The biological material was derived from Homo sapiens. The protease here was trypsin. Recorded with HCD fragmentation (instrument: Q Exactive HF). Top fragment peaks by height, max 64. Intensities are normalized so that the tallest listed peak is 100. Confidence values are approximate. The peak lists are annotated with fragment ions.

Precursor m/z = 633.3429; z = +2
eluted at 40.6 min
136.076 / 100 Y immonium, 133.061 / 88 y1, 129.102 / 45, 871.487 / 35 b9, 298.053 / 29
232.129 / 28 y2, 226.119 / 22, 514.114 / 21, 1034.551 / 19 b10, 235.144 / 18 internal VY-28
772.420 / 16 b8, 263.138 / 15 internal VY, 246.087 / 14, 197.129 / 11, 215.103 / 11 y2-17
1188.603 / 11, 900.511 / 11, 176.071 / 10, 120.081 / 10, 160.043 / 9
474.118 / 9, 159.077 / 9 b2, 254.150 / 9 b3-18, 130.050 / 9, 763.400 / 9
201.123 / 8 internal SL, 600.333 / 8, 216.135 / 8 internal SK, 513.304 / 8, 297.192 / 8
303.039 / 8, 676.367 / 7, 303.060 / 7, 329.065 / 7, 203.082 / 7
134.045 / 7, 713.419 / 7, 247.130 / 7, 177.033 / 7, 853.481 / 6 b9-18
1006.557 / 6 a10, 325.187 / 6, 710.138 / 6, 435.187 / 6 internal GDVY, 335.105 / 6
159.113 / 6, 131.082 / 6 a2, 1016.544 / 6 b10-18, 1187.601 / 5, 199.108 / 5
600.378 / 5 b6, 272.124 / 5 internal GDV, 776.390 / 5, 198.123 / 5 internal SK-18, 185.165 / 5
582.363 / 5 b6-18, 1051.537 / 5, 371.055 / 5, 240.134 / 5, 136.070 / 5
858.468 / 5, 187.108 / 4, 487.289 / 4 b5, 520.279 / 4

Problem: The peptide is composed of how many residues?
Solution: Length: 12 residues.

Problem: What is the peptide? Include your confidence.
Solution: ASLSKLGDVYVN
How sure: confident

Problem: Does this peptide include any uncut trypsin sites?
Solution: The missed-cleavage count is 1, with no cut after K5.